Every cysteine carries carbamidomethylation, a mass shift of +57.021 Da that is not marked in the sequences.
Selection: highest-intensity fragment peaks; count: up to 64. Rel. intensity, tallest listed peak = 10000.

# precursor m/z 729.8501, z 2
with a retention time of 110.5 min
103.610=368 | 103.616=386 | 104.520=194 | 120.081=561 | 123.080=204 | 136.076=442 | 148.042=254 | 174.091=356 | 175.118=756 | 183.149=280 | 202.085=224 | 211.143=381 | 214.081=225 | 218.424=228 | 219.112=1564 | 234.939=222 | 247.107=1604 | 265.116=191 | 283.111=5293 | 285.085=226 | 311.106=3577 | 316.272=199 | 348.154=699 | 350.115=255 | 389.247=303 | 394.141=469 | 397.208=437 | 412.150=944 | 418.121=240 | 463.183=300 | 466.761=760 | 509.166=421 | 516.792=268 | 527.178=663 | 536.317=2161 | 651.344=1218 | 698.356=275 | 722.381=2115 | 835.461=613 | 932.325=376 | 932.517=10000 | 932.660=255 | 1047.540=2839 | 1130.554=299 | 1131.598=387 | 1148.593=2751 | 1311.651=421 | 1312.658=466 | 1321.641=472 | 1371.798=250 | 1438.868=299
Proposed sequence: M(+15.99)YTDPIADFLTR, near certain
Modified residues: oxidation on M1 | Formula: C65H99N15O21S | Error: -0.3 ppm | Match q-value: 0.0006 | Precursor neutral mass: 1457.686 Da
Fragment matches: immonium F at 120.081 | immonium Y at 136.076 | y1 at 175.118 | PI-CO internal at 183.149 | PI internal at 211.143 | b2-CH4SO at 247.107 | YT internal at 265.116 | a2 at 283.111 | b2 at 311.106 | b3-CH4SO at 348.154 | y3 at 389.247 | b3-H2O at 394.141 | DPIA internal at 397.208 | b3 at 412.150 | b4-CH4SO at 463.183 | y8++ at 466.761 | b4-H2O at 509.166 | b4 at 527.178 | y4 at 536.317 | y5 at 651.344 | y6 at 722.381 | y7 at 835.461 | y8 at 932.517 | y9 at 1047.540 | y10 at 1148.593 | y11 at 1311.651 | y11 isotope at 1312.658

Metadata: Protease: trypsin. Spectra from Q Exactive, fragmentation method HCD.